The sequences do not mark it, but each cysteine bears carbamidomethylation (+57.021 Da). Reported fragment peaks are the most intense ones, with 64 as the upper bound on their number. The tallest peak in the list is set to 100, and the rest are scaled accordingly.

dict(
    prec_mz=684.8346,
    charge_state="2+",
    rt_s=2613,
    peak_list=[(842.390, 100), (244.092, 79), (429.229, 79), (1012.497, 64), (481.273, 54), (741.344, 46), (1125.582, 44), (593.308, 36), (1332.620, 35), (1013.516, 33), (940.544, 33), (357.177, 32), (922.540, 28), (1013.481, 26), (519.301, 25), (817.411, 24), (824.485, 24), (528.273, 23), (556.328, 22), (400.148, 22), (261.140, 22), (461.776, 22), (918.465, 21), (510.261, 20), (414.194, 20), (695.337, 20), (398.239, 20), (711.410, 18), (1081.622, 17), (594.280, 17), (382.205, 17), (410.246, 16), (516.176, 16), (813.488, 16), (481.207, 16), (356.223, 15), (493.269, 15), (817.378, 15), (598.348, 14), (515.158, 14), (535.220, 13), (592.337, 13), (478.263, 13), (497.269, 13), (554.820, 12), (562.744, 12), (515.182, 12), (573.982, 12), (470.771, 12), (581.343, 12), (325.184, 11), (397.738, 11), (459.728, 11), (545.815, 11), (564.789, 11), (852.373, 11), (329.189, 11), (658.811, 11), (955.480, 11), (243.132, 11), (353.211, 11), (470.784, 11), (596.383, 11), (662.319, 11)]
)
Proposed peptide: DQLGLTLLDHDE (prob. 0.99)
Mods: none
Formula: C58H93N15O23
Mass error: -1.6 ppm
Share of listed intensity explained: 30%
Organism: Caulobacter vibrioides
Observed mass: 1367.655 Da
Peptide ends: one end was not made by the enzyme
Explained peaks: 842.39: y7, 244.09: b2, 1012.50: y9, 741.34: y6, 1125.58: y10, 357.18: b3, 400.15: y3, 510.26: b5-NH3, 481.21: internal-LDHD, 955.48: y8

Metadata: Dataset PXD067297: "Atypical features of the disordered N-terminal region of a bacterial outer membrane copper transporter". The sample was obtained from Caulobacter vibrioides NA1000. Sample conditions: strain: NA1000; medium: PYE. The protease here was trypsin. Instrument of acquisition: timsTOF Pro.